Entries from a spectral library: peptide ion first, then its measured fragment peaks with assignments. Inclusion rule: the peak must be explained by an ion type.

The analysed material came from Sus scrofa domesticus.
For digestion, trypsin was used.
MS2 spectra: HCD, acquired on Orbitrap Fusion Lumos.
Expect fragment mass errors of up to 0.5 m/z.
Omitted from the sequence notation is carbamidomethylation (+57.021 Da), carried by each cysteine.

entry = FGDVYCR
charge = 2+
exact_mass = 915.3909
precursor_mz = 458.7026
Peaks
1) peak 175.14 13 [y1+]
2) peak 177.12 23 [a2+]
3) peak 187.14 19 [b2-H2O+]
4) peak 205.09 28 [b2+]
5) peak 318.10 6 [y2-NH3+]
6) peak 320.10 40 [b3+]
7) peak 335.17 13 [y2+]
8) peak 498.21 71 [y3+]
9) peak 499.19 10 [y3+ isotope]
10) peak 597.19 41 [y4+]
11) peak 598.12 14 [y4+ isotope]
12) peak 712.32 56 [y5+]
13) peak 713.46 16 [y5+ isotope]
14) peak 769.19 100 [y6+]
15) peak 770.19 41 [y6+ isotope]
Conf.: firm

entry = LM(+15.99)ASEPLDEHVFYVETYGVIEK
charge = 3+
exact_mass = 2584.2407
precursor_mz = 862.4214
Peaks
1) peak 261.19 49 [b2+]
2) peak 332.24 21 [b3+]
3) peak 389.23 15 [y3+]
4) peak 419.17 13 [b4+]
5) peak 693.18 12 [b12++]
6) peak 723.80 22 [y12++]
7) peak 775.98 13 [y20+++]
8) peak 809.36 27 [y7+]
9) peak 857.27 13 [y14++]
10) peak 938.32 27 [y8+]
11) peak 971.28 16 [y16++]
12) peak 1037.27 22 [y9+]
13) peak 1040.41 18 [b18-H2O++]
14) peak 1127.82 72 [y19++]
15) peak 1162.99 100 [y20++]
16) peak 1200.44 20 [y10+]
17) peak 1347.59 37 [y11+]
18) peak 1348.55 33 [y11+ isotope]
Conf.: firm

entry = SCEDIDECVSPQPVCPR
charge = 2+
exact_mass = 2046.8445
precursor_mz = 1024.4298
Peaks
1) peak 248.12 18 [b2+]
2) peak 272.19 30 [y2+]
3) peak 432.20 35 [y3+]
4) peak 492.13 31 [b4+]
5) peak 511.26 15 [y9-H2O++]
6) peak 577.26 14 [a5+]
7) peak 605.21 15 [b5+]
8) peak 628.27 81 [y5+]
9) peak 629.22 27 [y5+ isotope]
10) peak 720.10 12 [b6+]
11) peak 849.22 12 [b7+]
12) peak 853.33 85 [y7+]
13) peak 854.33 51 [y7+ isotope]
14) peak 940.39 100 [y8+]
15) peak 941.44 68 [y8+ isotope]
16) peak 1039.44 20 [y9+]
17) peak 1199.53 35 [y10+]
18) peak 1200.43 25 [y10+ isotope]
19) peak 1328.50 17 [y11+]
20) peak 1329.40 17 [y11+ isotope]
21) peak 1443.48 38 [y12+]
22) peak 1444.47 38 [y12+ isotope]
Conf.: firm

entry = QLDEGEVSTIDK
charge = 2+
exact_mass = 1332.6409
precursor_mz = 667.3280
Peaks
1) peak 147.11 5 [y1+]
2) peak 214.16 21 [a2+]
3) peak 225.13 7 [b2-NH3+]
4) peak 242.18 13 [b2+]
5) peak 245.06 14 [y2-NH3+]
6) peak 262.10 12 [y2+]
7) peak 329.10 7 [a3+]
8) peak 339.17 16 [b3-H2O+]
9) peak 375.27 8 [y3+]
10) peak 469.14 9 [b4-NH3+]
11) peak 476.16 6 [y4+]
12) peak 489.29 5 [y9++]
13) peak 526.24 5 [b5-NH3+]
14) peak 563.18 23 [y5+]
15) peak 564.32 7 [y5+ isotope]
16) peak 603.26 8 [y11++]
17) peak 655.20 10 [b6-NH3+]
18) peak 658.46 100 [precursor-H2O++]
19) peak 662.23 24 [y6+]
20) peak 663.22 6 [y6+ isotope]
21) peak 754.35 4 [b7-NH3+]
22) peak 774.22 4 [y7-NH3+]
23) peak 791.31 7 [y7+]
24) peak 848.33 37 [y8+]
25) peak 849.32 14 [y8+ isotope]
26) peak 977.32 11 [y9+]
27) peak 978.33 5 [y9+ isotope]
28) peak 1092.38 36 [y10+]
29) peak 1093.41 12 [y10+ isotope]
30) peak 1205.40 5 [y11+]
Conf.: firm